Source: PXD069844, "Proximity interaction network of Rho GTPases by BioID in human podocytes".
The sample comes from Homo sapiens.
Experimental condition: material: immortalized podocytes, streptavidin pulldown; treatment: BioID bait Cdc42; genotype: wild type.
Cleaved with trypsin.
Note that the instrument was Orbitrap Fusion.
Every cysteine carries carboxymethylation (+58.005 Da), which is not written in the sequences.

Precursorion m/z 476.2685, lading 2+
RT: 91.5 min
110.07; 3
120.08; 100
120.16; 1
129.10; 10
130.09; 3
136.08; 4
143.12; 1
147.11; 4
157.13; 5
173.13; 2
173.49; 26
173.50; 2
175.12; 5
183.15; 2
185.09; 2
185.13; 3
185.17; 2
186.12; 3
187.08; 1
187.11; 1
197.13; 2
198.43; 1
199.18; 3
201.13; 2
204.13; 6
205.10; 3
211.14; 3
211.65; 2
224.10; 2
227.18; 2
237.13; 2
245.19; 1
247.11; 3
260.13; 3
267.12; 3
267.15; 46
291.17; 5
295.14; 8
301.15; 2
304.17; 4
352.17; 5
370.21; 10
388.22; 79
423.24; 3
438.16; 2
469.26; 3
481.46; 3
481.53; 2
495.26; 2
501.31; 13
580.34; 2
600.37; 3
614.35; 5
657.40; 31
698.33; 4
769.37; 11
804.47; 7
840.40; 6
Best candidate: FFGVIPSGK - 99%
Precursor error: -0.1 ppm
Share of listed intensity explained: 73%
From protein: Replication factor C subunit 1 (RFC1, P35251)
Protein positions: 6-14
Protein's organism: Homo sapiens
Measured neutral mass: 950.522 Da
Residues the ladder does not order: none
Marked peaks: [(120.08, "immonium F"), (129.10, "y1-H2O"), (130.09, "y1-NH3"), (147.11, "y1"), (183.15, "internal IP-CO"), (185.09, "internal PS"), (186.12, "y2-H2O"), (187.11, "y2-NH3"), (204.13, "y2"), (205.10, "internal FG"), (211.14, "internal IP"), (267.15, "a2"), (291.17, "y3"), (295.14, "b2"), (304.17, "internal FGV"), (352.17, "b3"), (370.21, "y4-H2O"), (388.22, "y4"), (501.31, "y5"), (600.37, "y6"), (657.40, "y7"), (804.47, "y8")]